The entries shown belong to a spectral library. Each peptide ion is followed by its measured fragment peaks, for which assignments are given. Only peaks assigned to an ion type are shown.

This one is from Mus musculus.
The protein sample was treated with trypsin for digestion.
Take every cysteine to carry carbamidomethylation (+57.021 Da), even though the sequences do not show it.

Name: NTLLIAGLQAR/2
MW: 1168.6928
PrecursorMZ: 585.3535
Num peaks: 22
101.071 7 imm(Q)
129.066 5 internal AG
175.119 21 y1
187.144 5 internal TL-CO
188.103 20 a2
198.087 18 b2-H2O
199.180 11 internal LL-CO
215.139 8 internal TL
216.098 45 b2
227.175 9 internal LL
242.150 6 internal LQ
301.186 14 a3
311.171 27 b3-H2O
329.182 44 b3
374.216 6 y3
442.266 15 b4
487.302 5 y4
544.320 48 y5
615.357 80 y6
728.440 100 y7
841.524 75 y8
954.611 30 y9
Conf.: confident, 99%

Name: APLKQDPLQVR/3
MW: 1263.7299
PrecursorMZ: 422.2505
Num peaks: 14
141.102 31 a2
158.092 16 y1-NH3
169.097 19 b2
175.119 69 y1
274.187 62 y2
306.696 17 y5(2+)
402.246 88 y3
485.268 14 internal LKQD
492.285 15 y8(2+)
515.333 27 y4
582.323 24 internal PLKQD
612.382 100 y5
653.358 16 b6
855.467 25 y7
Conf.: confident, 99%

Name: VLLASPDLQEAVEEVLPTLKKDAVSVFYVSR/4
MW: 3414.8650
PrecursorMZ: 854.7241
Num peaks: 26
120.081 18 imm(F)
136.076 50 imm(Y)
185.128 15 internal LA
185.165 76 a2
213.087 23 internal PD
213.160 100 b2
300.120 14 internal SPD
326.244 29 b3
454.228 14 internal PDLQ
583.270 13 internal PDLQE
671.343 17 y5
857.451 25 y7
912.027 27 y16(2+)
961.571 15 y17(2+)
978.192 38 y26(3+)
1007.214 13 y27(3+)
1026.082 17 y18(2+)
1027.562 13 y9
1090.602 51 y19(2+)
1140.140 26 y20(2+)
1142.586 18 y10
1175.657 36 y21(2+)
1240.184 29 y22(2+)
1270.674 21 y11
1304.212 17 y23(2+)
1709.953 17 y15
Conf.: confident, 99%